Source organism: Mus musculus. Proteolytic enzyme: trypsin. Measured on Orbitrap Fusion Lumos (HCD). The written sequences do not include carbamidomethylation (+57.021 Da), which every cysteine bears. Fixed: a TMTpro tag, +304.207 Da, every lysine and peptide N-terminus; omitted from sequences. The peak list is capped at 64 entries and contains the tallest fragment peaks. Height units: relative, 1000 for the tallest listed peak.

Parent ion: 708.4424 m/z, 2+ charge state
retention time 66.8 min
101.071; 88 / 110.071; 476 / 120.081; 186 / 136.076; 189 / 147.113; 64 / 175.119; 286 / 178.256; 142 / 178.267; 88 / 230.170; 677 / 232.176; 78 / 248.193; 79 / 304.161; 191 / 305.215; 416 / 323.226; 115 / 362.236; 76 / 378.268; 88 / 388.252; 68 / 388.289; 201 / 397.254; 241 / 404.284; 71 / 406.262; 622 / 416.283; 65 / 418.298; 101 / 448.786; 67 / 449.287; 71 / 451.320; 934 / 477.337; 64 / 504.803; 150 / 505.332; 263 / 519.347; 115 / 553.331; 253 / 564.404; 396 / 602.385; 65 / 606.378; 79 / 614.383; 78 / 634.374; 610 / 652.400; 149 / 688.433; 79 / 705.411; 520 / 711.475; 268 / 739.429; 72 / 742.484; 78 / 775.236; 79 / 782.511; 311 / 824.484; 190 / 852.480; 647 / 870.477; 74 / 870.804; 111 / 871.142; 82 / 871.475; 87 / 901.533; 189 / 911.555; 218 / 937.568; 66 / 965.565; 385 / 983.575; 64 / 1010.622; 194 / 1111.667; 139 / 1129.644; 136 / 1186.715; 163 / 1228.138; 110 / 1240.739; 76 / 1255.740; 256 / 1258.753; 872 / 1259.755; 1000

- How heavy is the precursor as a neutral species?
  That works out to 1414.870 Da: (m/z − 1.00728) × 2.

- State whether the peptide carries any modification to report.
  Negative.

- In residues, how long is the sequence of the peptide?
  7 amino acid residues.

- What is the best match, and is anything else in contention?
  TVEAFLK
Reliability: 99%
Not ruled out: none in contention

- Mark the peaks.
  451.32 y1, 852.48 b5, 406.26 b1, 634.37 b3, 705.41 b4, 305.22 whole tag, 564.40 y2, 965.57 b6, 782.51 y4, 711.48 y3, 505.33 b2, 911.56 y5, 1010.62 y6, 824.48 a5, 120.08 immonium F, 378.27 a1, 606.38 a3, 937.57 a6, 477.34 a2

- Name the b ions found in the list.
  b1, b2, b3, b4, b5 and b6.

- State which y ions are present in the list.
  y1, y2, y3, y4, y5 and y6.

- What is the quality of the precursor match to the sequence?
  Calculation gives m/z 708.4413, hence an error of +1.5 ppm.

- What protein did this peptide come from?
  Voltage-dependent L-type calcium channel subunit alpha-1C (Cacna1c, Q01815), residues 171 to 177; number of other genes with the same peptide: 1.